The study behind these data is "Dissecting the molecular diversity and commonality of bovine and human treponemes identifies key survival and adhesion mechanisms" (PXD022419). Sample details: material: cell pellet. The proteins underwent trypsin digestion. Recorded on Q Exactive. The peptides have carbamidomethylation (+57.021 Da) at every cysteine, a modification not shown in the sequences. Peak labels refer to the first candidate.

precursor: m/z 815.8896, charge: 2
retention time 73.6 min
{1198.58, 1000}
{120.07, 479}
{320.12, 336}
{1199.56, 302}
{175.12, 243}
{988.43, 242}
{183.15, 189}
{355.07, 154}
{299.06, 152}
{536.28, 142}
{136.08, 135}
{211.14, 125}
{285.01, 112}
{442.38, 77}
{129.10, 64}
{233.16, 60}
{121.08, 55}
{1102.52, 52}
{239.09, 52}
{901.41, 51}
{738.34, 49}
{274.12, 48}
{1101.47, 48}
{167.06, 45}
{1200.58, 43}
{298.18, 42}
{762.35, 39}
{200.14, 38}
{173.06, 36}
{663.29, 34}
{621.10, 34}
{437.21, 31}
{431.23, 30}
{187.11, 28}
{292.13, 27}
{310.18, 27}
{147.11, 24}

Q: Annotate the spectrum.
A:
* 175.12 = y1 +R
* 437.21 = y3 +FD
* 536.28 = y4 +V
* 738.34 = y6 +SD
* 901.41 = y7 +Y
* 988.43 = y8 +S
* 1198.58 = y10 +PL
* 173.06 = b2 +GD
* 320.12 = b3 +F
* 292.13 = a3
* 183.15 = internal-IP-CO
* 211.14 = internal-IP
* 298.18 = internal-PLS
* 663.29 = internal-PLSYSD
* 136.08 = imm Y

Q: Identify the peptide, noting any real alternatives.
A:
1. GDFIPLSYSDVFDR, probability 99%

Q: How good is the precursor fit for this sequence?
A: Using the theoretical m/z of 815.8910, one obtains an error of -1.7 ppm.

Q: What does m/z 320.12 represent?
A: The signal at m/z 320.12 is annotated b3: the first 3 residues (GDF), charge 1+.